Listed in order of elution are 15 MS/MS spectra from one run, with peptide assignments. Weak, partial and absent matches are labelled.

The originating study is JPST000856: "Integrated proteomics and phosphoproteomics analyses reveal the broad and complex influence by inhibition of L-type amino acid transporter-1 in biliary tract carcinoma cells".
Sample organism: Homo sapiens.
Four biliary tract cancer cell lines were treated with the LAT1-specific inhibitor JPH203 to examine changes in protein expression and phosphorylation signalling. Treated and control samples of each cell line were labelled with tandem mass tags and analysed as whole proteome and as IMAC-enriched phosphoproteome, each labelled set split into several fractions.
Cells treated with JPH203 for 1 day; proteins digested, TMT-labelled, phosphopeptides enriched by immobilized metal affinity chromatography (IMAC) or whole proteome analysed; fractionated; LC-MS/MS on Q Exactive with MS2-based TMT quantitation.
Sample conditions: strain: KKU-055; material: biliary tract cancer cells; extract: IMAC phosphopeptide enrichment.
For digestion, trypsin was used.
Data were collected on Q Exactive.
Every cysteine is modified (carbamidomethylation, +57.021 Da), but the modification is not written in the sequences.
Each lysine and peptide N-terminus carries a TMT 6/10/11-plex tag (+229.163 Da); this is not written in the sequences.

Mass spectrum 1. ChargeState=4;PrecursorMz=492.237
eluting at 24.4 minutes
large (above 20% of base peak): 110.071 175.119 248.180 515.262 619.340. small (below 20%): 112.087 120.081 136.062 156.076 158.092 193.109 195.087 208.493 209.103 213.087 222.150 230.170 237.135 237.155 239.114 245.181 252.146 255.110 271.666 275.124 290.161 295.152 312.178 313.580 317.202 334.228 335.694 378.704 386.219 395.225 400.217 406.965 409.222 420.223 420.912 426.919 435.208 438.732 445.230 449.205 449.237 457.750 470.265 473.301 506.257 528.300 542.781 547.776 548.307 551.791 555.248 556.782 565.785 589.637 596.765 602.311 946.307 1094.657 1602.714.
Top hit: SRS(+79.97)QEPDTHAVHHR
Confidence: 0.98
Modified residues: phosphorylation on S3
Bonds covered: 10 of 13
Peaks accounted for:
110.071  Imm-H
175.119  y1
619.340  y5
449.237  y3
548.307  y4
506.257  b7-98(2+)
312.178  y2
449.205  b5(2+)
556.782  b8-98(2+)
275.124  HH internal
400.217  b5-98(2+)
230.170  whole tag
271.666  b3-98(2+)
596.765  b8-18(2+)
409.222  THAV internal
602.311  y5-17
237.155  b2(2+)
445.230  HAVH internal
213.087  PD internal
112.087  Imm-R-17
378.704  y6(2+)
158.092  y1-17
420.223  y7-18(2+)
555.248  b7(2+)
239.114  TH internal
209.103  HA internal
335.694  b4-98(2+)
295.152  y2-17
317.202  b1
237.135  VH internal
473.301  b2

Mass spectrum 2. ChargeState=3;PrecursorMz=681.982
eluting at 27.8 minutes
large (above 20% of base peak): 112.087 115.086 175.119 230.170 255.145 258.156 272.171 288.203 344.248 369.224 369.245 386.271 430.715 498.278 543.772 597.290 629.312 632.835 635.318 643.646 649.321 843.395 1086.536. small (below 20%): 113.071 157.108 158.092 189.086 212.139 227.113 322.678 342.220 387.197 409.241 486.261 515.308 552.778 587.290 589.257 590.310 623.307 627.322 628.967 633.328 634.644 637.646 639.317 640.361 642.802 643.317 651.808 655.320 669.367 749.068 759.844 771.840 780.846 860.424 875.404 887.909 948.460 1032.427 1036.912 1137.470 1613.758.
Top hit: RPS(+79.97)STSGSDSEESRPR
Confidence: 0.20
Not ruled out: RPSS(+79.97)TSGSDSEESRPR, probability 0.20; RPSST(+79.97)SGSDSEESRPR, probability 0.20; RPSSTS(+79.97)GSDSEESRPR, probability 0.15
Peaks accounted for (first sequence):
649.321  prec-98(3+)
430.715  y7(2+)
175.119  y1
543.772  b9-98(2+)
258.156  y4(2+)
272.171  y2
230.170  whole tag
112.087  Imm-R-17
255.145  y2-17
386.271  b1
1086.536  b9-98
498.278  y4-17
843.395  y7-17
627.322  y5-17
587.290  b10-98(2+)
860.424  y7
780.846  y15-98(2+)
651.808  b11-98(2+)
387.197  y6(2+)
189.086  ST internal
486.261  b8-98(2+)
158.092  y1-17
322.678  y5(2+)
759.844  b13-98(2+)
515.308  y4
157.108  y1-18

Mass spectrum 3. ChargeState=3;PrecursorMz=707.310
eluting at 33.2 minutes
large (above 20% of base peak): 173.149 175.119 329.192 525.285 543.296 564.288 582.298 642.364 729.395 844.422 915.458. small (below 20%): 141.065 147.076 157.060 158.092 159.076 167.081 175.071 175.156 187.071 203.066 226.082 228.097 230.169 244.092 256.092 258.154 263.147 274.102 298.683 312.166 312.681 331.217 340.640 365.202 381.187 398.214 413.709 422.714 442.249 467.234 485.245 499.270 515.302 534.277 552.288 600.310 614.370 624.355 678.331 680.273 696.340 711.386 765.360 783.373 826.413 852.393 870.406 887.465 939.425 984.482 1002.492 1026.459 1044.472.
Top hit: M(+15.99)ETVSNASSSSNPSS(+79.97)PGR
Confidence: 0.98
Modified residues: oxidation on M1 and phosphorylation on S15
Bonds covered: 3 of 17
Peaks accounted for:
543.296  b3-64
329.192  y3
642.364  b4-64
582.298  y6-98
729.395  b5-64
175.119  y1
680.273  y6
230.169  whole tag
485.245  y5-98
398.214  y4-98
442.249  b2-64
340.640  y6(2+)
696.340  y7-98
783.373  y8-98
312.166  y3-17
870.406  y9-98
1044.472  y11-98
158.092  y1-17

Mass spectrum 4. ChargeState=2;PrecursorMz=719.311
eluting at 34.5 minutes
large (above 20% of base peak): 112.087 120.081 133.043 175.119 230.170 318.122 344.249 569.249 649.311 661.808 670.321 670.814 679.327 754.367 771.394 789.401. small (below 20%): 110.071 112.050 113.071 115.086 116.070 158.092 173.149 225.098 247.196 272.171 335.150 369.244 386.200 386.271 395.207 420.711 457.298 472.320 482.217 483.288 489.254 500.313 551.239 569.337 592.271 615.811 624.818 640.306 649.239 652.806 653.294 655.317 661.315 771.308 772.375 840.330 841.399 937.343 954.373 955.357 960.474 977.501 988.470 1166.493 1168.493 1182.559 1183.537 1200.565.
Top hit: RNS(+79.97)SDSFCR
Confidence: 0.95
Modified residues: phosphorylation on S3
Bonds covered: 7 of 8
Peaks accounted for:
670.321  prec-98(2+)
569.249  y4
175.119  y1
230.170  whole tag
318.122  y2-17
771.394  b5-98
120.081  Imm-F
112.087  Imm-R-17
133.043  Imm-C(cam)
386.271  b1
386.200  b5-98(2+)
840.330  y7-98
954.373  y8-98
158.092  y1-17
483.288  b2-17
569.337  b3-98
771.308  y6
335.150  y2
472.320  a2
500.313  b2
551.239  y4-18
482.217  y3

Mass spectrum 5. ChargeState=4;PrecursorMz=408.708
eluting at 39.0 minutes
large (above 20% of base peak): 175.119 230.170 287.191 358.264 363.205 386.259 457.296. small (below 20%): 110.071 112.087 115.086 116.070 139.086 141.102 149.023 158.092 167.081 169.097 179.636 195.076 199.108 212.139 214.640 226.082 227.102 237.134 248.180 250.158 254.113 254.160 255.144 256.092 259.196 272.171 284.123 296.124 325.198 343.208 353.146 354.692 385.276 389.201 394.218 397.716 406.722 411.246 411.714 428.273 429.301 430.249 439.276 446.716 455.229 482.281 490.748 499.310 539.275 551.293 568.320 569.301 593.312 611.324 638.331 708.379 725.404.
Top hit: GVAPADS(+79.97)PEAPRR
Confidence: 0.99
Modified residues: phosphorylation on S7
Bonds covered: 7 of 12
Peaks accounted for:
386.259  b2
358.264  a2
287.191  b1
457.296  b3
175.119  y1
363.205  y6(2+)
230.170  whole tag
250.158  y4(2+)
397.716  y7-98(2+)
455.229  y8-98(2+)
141.102  AP-28 internal
429.301  a3
490.748  y9-98(2+)
411.246  y3-17
259.196  a1
482.281  y4-17
611.324  y5-17
112.087  Imm-R-17
169.097  AP internal
499.310  y4
539.275  y10-98(2+)
428.273  y3
254.160  PR internal
227.102  PE internal
284.123  PAD internal
199.108  PE-28 internal
708.379  y6-17
354.692  y6-17(2+)
725.404  y6
158.092  y1-17
214.640  y3(2+)
325.198  APR internal
551.293  PEAPR internal

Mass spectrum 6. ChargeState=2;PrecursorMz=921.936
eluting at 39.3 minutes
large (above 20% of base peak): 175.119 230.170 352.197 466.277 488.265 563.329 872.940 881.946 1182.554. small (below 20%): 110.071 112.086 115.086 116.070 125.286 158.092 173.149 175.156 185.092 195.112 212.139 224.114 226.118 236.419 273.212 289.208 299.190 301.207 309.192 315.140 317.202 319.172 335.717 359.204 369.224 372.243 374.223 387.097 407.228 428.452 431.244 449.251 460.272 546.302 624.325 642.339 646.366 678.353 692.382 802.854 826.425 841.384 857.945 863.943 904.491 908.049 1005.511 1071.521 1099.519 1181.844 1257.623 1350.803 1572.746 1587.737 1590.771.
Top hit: SGGGPGPSGSET(+79.97)PPPPR
Confidence: 0.98
Modified residues: phosphorylation on T12
Bonds covered: 11 of 16
Peaks accounted for:
563.329  y5
230.170  whole tag
872.940  prec-98(2+)
175.119  y1
1182.554  b12-98
466.277  y4
488.265  b4
352.197  y3-17
369.224  y3
642.339  b6
546.302  y5-17
449.251  y4-17
112.086  Imm-R-17
826.425  b8
1099.519  b11
431.244  b3
1257.623  y13-98
646.366  y6-98
317.202  b1
1071.521  a11
374.223  b2
460.272  a4
185.092  PS internal
289.208  a1
195.112  PP internal
624.325  b6-18
158.092  y1-17

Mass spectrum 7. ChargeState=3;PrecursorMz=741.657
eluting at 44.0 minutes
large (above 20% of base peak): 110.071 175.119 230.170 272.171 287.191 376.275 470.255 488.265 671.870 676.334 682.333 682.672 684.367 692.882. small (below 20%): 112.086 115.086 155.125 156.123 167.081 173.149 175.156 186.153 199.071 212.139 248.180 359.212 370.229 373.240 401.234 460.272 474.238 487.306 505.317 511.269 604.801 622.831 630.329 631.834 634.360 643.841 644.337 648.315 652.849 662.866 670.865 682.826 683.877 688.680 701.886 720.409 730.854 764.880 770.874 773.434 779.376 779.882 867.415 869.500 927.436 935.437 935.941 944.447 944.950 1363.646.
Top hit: GNS(+79.97)PPSS(+79.97)GEACREEK
Confidence: 0.60
Not ruled out: GNS(+79.97)PPS(+79.97)SGEACREEK, probability 0.40
Peaks accounted for (first sequence):
230.170  whole tag
470.255  b3-98
682.333  y10-98(2+)
376.275  y1
287.191  b1
401.234  b2
779.882  y12-98(2+) isotope
779.376  y12-98(2+)
511.269  y6(2+)
634.360  y3
373.240  a2
505.317  y2
112.086  Imm-R-17
730.854  y11-98(2+)
773.434  y4-17
1363.646  y10-98
487.306  y2-18

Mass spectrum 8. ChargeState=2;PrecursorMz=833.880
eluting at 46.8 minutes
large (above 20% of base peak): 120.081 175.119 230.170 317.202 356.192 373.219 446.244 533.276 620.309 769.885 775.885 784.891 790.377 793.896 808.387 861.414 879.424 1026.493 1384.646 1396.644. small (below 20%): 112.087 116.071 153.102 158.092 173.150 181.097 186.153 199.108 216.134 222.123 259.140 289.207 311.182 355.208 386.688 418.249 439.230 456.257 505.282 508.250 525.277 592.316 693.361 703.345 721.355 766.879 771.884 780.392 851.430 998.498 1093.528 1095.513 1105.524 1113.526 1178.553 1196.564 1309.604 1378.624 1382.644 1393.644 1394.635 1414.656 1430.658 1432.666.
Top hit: SESSTSAFST(+79.97)PTR
Confidence: 0.98
Modified residues: phosphorylation on T10
Bonds covered: 11 of 12
Peaks accounted for:
373.219  y3
230.170  whole tag
175.119  y1
879.424  b7
808.387  b6
784.891  prec-98(2+)
1026.493  b8
446.244  b2
861.414  b7-18
790.377  b6-18
356.192  y3-17
620.309  b4
533.276  b3
120.081  Imm-F
317.202  b1
721.355  b5
998.498  a8
418.249  a2
851.430  a7
289.207  a1
456.257  y4-98
780.392  a6
158.092  y1-17
259.140  y2-17
355.208  y3-18
181.097  PT-18 internal
1196.564  b10-98
592.316  a4
112.087  Imm-R-17
703.345  b5-18
199.108  PT internal
505.282  a3
1113.526  b9
1095.513  b9-18
693.361  a5

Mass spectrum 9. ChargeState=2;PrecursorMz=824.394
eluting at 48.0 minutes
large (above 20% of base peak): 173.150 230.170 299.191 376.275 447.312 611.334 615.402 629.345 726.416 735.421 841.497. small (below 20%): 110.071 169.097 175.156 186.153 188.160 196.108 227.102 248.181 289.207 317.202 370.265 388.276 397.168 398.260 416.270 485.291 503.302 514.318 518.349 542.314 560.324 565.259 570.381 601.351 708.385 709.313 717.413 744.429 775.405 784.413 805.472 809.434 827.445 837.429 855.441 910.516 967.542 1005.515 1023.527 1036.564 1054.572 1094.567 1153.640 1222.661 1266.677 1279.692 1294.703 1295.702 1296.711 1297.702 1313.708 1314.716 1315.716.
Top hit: S(+79.97)VSGS(+79.97)PEPAAK
Confidence: 0.98
Modified residues: phosphorylation on S1 and phosphorylation on S5
Bonds covered: 6 of 10
Peaks accounted for:
615.402  y4
230.170  whole tag
841.497  y6
376.275  y1
447.312  y2
485.291  b3-98
398.260  b2-98
709.313  b5-98
542.314  b4-98
397.168  b1
518.349  y3
967.542  y8-98
910.516  y7-98
775.405  prec-98(2+)
1054.572  y9-98
1153.640  y10-98
565.259  b3-18

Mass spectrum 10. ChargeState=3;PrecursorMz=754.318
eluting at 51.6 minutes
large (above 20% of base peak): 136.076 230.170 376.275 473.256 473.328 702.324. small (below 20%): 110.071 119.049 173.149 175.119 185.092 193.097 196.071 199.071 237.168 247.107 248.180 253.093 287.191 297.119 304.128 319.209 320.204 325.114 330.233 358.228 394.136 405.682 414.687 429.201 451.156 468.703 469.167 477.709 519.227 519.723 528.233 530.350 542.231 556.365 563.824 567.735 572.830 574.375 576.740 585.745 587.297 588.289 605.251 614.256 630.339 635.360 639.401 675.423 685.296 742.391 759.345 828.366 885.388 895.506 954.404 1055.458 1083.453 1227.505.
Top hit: GADNDGS(+79.97)GSES(+79.97)GYTTPK
Confidence: 0.50
Not ruled out: GADNDGS(+79.97)GS(+79.97)ESGYTTPK, probability 0.40
Peaks accounted for (first sequence):
473.328  y2
136.076  Imm-Y
230.170  whole tag
376.275  y1
702.324  b5
473.256  b3
675.423  y4
587.297  b4
574.375  y3
759.345  b6
237.168  y2(2+)
358.228  b2
885.388  b8-98
828.366  b7-98
895.506  y6
287.191  b1
330.233  a2
556.365  y3-18
685.296  b5-17

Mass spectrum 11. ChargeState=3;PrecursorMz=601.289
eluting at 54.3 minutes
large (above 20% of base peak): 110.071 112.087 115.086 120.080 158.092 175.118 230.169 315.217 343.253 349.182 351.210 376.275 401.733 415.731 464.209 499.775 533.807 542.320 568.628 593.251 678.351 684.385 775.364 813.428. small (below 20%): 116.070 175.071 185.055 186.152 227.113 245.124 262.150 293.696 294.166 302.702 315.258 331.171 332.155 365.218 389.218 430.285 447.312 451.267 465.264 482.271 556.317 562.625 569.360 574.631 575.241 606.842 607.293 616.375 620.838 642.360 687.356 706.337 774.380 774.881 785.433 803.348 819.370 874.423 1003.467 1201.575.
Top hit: ISRDEVS(+79.97)LEDSSR
Confidence: 0.99
Modified residues: phosphorylation on S7
Bonds covered: 12 of 12
Peaks accounted for:
349.182  y3
175.118  y1
230.169  whole tag
351.210  b4(2+)
568.628  prec-98(3+)
678.351  b10-98(2+)
415.731  b5(2+)
158.092  y1-17
684.385  b4-17
593.251  y5
499.775  b7-98(2+)
464.209  y4
112.087  Imm-R-17
813.428  b5-17
343.253  b1
874.423  y8-98
706.337  y6
556.317  b8-98(2+)
1003.467  y9-98
245.124  y2-17
620.838  b9-98(2+)
262.150  y2
315.258  a1
331.171  y3-18
465.264  b6(2+)
430.285  b2
175.071  SS internal
575.241  y5-18
332.155  y3-17
293.696  b3(2+)
569.360  b3-17

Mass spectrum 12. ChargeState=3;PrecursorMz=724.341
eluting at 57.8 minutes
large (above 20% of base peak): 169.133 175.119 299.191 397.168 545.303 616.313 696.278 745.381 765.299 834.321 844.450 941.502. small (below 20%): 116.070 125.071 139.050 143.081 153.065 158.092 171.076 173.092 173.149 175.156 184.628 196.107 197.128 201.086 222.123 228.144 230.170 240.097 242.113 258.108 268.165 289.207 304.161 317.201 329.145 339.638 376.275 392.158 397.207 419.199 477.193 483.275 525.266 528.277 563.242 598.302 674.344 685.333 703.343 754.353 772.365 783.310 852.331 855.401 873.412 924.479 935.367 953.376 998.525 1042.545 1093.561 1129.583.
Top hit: S(+79.97)PSDSSTASTPVAEQIER
Confidence: 0.90
Not ruled out: SPS(+79.97)DSSTASTPVAEQIER, probability 0.05
Modified residues: phosphorylation on S1
Bonds covered: 12 of 17
Peaks accounted for (first sequence):
941.502  y8
745.381  y6
696.278  b4
175.119  y1
169.133  PV-28 internal
397.168  b1
844.450  y7
545.303  y4
765.299  b5-18
230.170  whole tag
563.242  b3-18
598.302  b4-98
197.128  PV internal
674.344  y5
852.331  b6-18
329.145  AEQ internal
783.310  b5
268.165  PVA internal
1129.583  y10
397.207  PVAE internal
525.266  PVAEQ internal
772.365  b6-98
685.333  b5-98
258.108  EQ internal
201.086  AE internal
158.092  y1-17
240.097  EQ-18 internal
483.275  b3-98
873.412  b7-98
173.092  TA internal
953.376  b7-18
924.479  y8-17
1042.545  y9
304.161  y2
528.277  y4-17

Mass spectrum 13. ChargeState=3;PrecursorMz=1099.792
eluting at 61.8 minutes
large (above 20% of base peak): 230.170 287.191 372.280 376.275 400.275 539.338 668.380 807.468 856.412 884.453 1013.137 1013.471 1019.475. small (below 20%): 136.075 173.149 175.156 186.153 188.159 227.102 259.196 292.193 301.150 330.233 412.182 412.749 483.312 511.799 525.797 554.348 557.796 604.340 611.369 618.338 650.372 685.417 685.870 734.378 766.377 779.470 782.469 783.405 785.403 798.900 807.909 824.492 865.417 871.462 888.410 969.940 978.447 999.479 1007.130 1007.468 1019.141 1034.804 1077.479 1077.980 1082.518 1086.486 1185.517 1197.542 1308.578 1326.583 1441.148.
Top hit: GLM(+15.99)AGGRPEGQYS(+79.97)EDEDT(+79.97)DTDEYK
Confidence: 0.98
Modified residues: oxidation on M3, phosphorylation on S13 and phosphorylation on T18
Bonds covered: 9 of 23
Peaks accounted for:
230.170  whole tag
668.380  y3
376.275  y1
372.280  a2
539.338  y2
884.453  y5
287.191  b1
400.275  b2
483.312  b3-64
650.372  y3-18
1082.518  y7-98
783.405  y4
999.479  y6
136.075  Imm-Y
554.348  b4-64
824.492  b7-64
1326.583  y9-98
259.196  a1
227.102  PE internal
871.462  b7-17
611.369  b5-64
1197.542  y8-98
557.796  b9(2+)
888.410  b15-98(2+)
766.377  y4-17
412.182  PEGQ internal

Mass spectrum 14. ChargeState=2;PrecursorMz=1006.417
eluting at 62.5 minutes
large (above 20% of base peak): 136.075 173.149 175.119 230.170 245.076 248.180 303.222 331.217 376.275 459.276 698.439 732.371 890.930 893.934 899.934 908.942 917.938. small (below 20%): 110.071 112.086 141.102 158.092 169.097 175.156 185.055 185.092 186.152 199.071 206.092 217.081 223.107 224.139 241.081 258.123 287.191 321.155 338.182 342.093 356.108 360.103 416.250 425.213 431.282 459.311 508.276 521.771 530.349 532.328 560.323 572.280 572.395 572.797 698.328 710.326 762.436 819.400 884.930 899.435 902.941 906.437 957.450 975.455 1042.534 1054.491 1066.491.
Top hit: TQTGDSSS(+79.97)IS(+79.97)SFSYR
Confidence: 0.60
Not ruled out: TQTGDSSS(+79.97)ISS(+79.97)FSYR, probability 0.15; TQTGDSSSIS(+79.97)S(+79.97)FSYR, probability 0.10; TQTGDSS(+79.97)SIS(+79.97)SFSYR, probability 0.05
Peaks accounted for (first sequence):
230.170  whole tag
175.119  y1
732.371  b5
331.217  b1
136.075  Imm-Y
459.276  b2
303.222  a1
158.092  y1-17
572.280  y4
819.400  b6
321.155  y2-17
975.455  b8-98
425.213  y3
431.282  a2
338.182  y2
906.437  b7
532.328  a3
112.086  Imm-R-17
560.323  b3

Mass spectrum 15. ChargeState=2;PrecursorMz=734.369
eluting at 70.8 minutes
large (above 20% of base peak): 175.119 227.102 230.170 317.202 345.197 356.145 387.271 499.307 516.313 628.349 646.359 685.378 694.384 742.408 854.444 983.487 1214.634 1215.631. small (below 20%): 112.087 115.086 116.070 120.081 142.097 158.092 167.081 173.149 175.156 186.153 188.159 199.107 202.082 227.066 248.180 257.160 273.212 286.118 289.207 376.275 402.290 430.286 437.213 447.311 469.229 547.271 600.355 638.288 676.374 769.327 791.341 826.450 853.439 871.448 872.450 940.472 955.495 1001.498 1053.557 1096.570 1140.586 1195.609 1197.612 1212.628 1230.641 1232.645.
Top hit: SLS(+79.97)EPEELVR
Confidence: 0.99
Modified residues: phosphorylation on S3
Bonds covered: 7 of 9
Peaks accounted for:
175.119  y1
685.378  prec-98(2+)
230.170  whole tag
742.408  y6
628.349  b4-98
317.202  b1
983.487  b7-98
499.307  b3-98
356.145  EPE internal
854.444  b6-98
387.271  y3
516.313  y4
227.102  EP internal
158.092  y1-17
430.286  b2
289.207  a1
940.472  y8-98
402.290  a2
469.229  PEEL internal
1053.557  y9-98
871.448  y7
872.450  y7 isotope
112.087  Imm-R-17
199.107  EP-28 internal
257.160  y2-17
1096.570  b8-98
853.439  y7-18